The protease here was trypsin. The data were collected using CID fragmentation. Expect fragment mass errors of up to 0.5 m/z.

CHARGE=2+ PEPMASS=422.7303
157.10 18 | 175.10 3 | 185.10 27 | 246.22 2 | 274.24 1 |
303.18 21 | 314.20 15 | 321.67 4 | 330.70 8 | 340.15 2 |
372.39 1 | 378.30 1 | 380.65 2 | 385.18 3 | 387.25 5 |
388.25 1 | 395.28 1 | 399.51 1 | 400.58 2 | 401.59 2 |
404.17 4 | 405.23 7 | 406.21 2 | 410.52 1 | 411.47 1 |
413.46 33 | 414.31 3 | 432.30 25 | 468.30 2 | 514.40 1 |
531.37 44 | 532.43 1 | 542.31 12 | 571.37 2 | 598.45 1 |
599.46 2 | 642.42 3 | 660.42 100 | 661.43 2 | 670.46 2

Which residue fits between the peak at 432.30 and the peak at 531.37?
The step is 99.07; valine (V) has residue mass 99.07 and matches it.

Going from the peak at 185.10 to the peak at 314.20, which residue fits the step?
Measured gap 129.10 versus residue mass 129.04: a match to glutamate (E).

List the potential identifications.
ALEVEGAR [99%]

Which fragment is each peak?
660.42 → y6
531.37 → y5
185.10 → b2
432.30 → y4
303.18 → y3
157.10 → a2 or y1-H2O
314.20 → b3
542.31 → b5
330.70 → y6^2
387.25 → y7^2
321.67 → y6-H2O^2
175.10 → y1
670.46 → b7
661.43 → y6 isotope
532.43 → y5 isotope